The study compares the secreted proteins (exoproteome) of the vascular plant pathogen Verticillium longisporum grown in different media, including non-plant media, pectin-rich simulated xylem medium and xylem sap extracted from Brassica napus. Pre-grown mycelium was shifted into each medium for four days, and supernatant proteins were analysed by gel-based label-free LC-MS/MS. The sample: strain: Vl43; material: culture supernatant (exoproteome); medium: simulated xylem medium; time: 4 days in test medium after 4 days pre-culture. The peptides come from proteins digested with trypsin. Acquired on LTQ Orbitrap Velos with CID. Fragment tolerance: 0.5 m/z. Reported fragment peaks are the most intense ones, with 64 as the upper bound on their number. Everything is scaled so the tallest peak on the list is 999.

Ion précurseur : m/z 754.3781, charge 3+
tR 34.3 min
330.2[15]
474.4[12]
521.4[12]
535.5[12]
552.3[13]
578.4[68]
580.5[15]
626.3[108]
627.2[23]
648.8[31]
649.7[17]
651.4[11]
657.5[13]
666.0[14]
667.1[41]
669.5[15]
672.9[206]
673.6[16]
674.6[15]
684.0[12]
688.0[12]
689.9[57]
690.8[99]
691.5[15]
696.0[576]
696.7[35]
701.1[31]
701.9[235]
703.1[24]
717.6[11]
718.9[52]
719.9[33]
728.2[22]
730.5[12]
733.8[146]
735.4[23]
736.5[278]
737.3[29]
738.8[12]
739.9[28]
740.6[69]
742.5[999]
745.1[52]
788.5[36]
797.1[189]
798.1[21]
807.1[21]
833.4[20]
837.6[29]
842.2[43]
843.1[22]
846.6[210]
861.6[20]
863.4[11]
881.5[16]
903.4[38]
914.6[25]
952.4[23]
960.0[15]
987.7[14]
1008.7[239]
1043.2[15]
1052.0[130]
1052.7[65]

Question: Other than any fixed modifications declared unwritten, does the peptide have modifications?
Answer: Modifications to report: none.

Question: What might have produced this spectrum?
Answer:
* GTSPNLVIVGAHYDSTAGSSTAR, probability 99%

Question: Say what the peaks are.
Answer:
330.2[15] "unknown"
474.4[12] "unknown"
521.4[12] "unknown"
535.5[12] "unknown"
552.3[13] "unknown"
578.4[68] "y6"
580.5[15] "unknown"
626.3[108] "unknown"
627.2[23] "unknown"
648.8[31] "unknown"
649.7[17] "unknown"
651.4[11] "unknown"
657.5[13] "unknown"
666.0[14] "unknown"
667.1[41] "unknown"
669.5[15] "unknown"
672.9[206] "y20^3+"
673.6[16] "unknown"
674.6[15] "unknown"
684.0[12] "unknown"
688.0[12] "unknown"
689.9[57] "unknown"
690.8[99] "y14^2+"
691.5[15] "unknown"
696.0[576] "y21-H2O^3+"
696.7[35] "unknown"
701.1[31] "unknown"
701.9[235] "y21^3+"
703.1[24] "unknown"
717.6[11] "unknown"
718.9[52] "unknown"
719.9[33] "unknown"
728.2[22] "unknown"
730.5[12] "unknown"
733.8[146] "unknown"
735.4[23] "unknown"
736.5[278] "unknown"
737.3[29] "unknown"
738.8[12] "unknown"
739.9[28] "unknown"
740.6[69] "y15^2+"
742.5[999] "unknown"
745.1[52] "unknown"
788.5[36] "unknown"
797.1[189] "y16^2+"
798.1[21] "unknown"
807.1[21] "b16^2+"
833.4[20] "unknown"
837.6[29] "unknown"
842.2[43] "unknown"
843.1[22] "unknown"
846.6[210] "y17^2+"
861.6[20] "unknown"
863.4[11] "unknown"
881.5[16] "unknown"
903.4[38] "unknown"
914.6[25] "b19^2+"
952.4[23] "y10"
960.0[15] "unknown"
987.7[14] "unknown"
1008.7[239] "y20^2+ or b21^2+"
1043.2[15] "unknown"
1052.0[130] "y21^2+"
1052.7[65] "unknown"